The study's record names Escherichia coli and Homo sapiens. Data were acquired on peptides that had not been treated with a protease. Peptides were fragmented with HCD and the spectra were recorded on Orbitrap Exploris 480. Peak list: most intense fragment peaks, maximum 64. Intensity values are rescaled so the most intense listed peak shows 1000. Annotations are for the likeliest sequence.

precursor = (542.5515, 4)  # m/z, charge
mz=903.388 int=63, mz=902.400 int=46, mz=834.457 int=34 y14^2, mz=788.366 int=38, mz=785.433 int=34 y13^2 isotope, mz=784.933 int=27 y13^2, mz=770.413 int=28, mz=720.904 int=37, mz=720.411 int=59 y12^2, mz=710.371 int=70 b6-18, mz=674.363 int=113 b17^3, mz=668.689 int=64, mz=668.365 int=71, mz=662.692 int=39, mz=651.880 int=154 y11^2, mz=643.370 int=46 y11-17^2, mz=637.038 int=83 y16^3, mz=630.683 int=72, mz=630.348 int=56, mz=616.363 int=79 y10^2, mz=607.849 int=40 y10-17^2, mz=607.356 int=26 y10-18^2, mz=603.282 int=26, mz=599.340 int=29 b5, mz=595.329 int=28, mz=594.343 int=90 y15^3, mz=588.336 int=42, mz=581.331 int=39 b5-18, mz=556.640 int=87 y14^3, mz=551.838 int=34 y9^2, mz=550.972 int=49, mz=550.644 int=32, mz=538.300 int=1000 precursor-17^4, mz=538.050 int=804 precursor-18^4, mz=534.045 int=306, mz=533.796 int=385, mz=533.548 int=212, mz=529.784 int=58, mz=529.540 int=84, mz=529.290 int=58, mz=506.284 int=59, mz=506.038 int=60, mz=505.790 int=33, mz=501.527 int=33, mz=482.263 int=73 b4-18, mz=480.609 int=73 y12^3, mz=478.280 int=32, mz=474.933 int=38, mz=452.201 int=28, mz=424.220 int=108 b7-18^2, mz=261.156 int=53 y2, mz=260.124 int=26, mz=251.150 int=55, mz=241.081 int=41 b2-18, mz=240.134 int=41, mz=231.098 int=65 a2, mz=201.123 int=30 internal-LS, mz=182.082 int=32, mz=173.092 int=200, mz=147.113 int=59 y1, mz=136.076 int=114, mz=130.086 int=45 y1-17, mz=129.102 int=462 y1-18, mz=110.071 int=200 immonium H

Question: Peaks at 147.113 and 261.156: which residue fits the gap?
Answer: Gap: 114.043 | Match: asparagine (N) | Residue mass: 114.043

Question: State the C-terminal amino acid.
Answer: The residue is lysine (K).

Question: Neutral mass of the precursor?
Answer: First m/z − 1.00728, then × 4: 2166.177 Da.

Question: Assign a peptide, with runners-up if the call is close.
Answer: EEKIVEHAEKQRTLSKNK
Chance of being right: 99%

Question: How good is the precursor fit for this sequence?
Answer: Theoretical m/z = 542.5512, thus error = +0.6 ppm.